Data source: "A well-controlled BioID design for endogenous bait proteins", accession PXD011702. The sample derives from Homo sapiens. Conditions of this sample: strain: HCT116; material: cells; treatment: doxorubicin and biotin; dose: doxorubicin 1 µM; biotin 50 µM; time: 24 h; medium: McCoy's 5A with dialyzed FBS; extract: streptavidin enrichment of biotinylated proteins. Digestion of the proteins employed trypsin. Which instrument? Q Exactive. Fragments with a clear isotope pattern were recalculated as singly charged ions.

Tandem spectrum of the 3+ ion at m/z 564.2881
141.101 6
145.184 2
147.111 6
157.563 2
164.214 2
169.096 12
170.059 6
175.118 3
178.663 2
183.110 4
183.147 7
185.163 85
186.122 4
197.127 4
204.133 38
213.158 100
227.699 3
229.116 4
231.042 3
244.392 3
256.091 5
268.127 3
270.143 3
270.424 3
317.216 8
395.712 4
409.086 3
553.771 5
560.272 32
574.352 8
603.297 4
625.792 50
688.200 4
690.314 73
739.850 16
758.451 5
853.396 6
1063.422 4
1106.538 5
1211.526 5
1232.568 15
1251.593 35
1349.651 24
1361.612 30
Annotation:
y1	147.111
y2	204.133
y3	317.216
y6	574.352
y9	1211.526
y11^2+	690.314
y12^2+	739.850
b2	213.158
y2-H2O	186.122
y11-H2O	1361.612
a2	185.163
PA-CO internal	141.101
PA internal	169.096
VP internal	197.127
PAT internal	270.143
Peptide candidates:
  LVVPATQC(+305.07)GSLIGK - probable
Chemical formula: C71H123N19O24S2
Share of listed intensity explained: 62%
Backbone bonds with an ion: 7 of 13
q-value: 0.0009
Source protein: Poly(rC)-binding protein 1 (PCBP1, Q15365)
Location: 102-115
Neutral mass: 1689.842 Da
Stretches of unproven order: L1-V2, P4-A5, T6-C8, G9-L11